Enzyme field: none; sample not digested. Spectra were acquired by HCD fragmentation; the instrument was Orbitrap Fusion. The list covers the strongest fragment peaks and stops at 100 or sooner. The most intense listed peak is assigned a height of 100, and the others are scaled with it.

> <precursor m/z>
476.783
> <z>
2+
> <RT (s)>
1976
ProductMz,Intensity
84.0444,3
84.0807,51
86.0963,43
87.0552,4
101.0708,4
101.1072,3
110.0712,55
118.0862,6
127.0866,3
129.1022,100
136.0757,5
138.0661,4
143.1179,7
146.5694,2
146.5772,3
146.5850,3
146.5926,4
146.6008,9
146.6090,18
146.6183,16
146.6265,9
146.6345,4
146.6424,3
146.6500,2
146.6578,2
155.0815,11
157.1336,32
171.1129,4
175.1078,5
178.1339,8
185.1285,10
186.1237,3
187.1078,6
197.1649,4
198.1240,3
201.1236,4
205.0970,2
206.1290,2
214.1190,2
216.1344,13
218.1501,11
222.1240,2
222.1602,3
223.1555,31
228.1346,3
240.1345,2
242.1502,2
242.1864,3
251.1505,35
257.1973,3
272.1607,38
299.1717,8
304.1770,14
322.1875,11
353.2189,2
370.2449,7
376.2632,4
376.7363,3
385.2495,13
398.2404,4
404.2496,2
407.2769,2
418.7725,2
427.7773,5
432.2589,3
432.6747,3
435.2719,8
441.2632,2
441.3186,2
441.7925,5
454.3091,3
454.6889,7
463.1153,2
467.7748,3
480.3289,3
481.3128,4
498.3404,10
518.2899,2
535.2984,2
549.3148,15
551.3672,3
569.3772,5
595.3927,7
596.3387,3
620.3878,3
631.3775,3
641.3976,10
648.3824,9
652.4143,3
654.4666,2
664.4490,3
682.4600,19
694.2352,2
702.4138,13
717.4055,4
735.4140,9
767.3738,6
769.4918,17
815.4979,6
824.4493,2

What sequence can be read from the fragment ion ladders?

The precursor m/z of 476.783 at charge 2+ translates to a neutral mass of 951.551 Da.

y series, read from the C-terminus, beginning at water plus a proton (19.018):
y2 218.1501: +199.1323 = maybe A + K; order not shown
y4 404.2496: +186.0995 = maybe S + V; order not shown
y5 518.2899: +114.0403 = N
y6 631.3775: +113.0876 = L/I
y7 702.4138: +71.0363 = A
y8 815.4979: +113.0841 = L/I
Remainder from the last y ion to MH+: 137.06 = H

b ladder, starting at 1.007 for a proton, read from the N-terminus:
b2 251.1505: +250.1432 = maybe H + L/I; order not shown
b3 322.1875: +71.0370 = A
b4 435.2719: +113.0844 = L/I
b5 549.3148: +114.0429 = N
b6 648.3824: +99.0676 = V
b7 735.4140: +87.0316 = S
MH+ less water exceeds the last b ion by 199.13, corresponding to maybe A + K; order not shown

Putting the steps together: HLALNVS[gap 199.1323]. This is not a full sequence. L is written for L/I.

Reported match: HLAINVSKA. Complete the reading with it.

199.1323 = KA (calculated 199.132)
Whole peptide: calculated 951.550 Da, measured 951.551.

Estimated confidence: 0.99
Labelled peaks:
218.1501  y2
404.2496  y4
518.2899  y5
631.3775  y6
702.4138  y7
815.4979  y8
251.1505  b2
322.1875  b3
435.2719  b4
549.3148  b5
648.3824  b6
735.4140  b7
432.2589  b8²⁺
201.1236  y2-NH3
304.1770  b3-H2O
717.4055  b7-H2O
223.1555  a2
407.2769  a4
620.3878  a6
467.7748  parent-H2O²⁺
299.1717  internal-AIN
398.2404  internal-AINV
84.0807  imm(K-NH3)
86.0963  imm(L/I)
87.0552  imm(N)
101.1072  imm(K)
110.0712  imm(H)
Apparently also in the isolation window: ALKKQLPGV (2+), giving y1 118.0862, y2 175.1078, b2 185.1285, y3 272.1607, b4 441.3186, b5 569.3772, y6 641.3976, b6 682.4600, y7 769.4918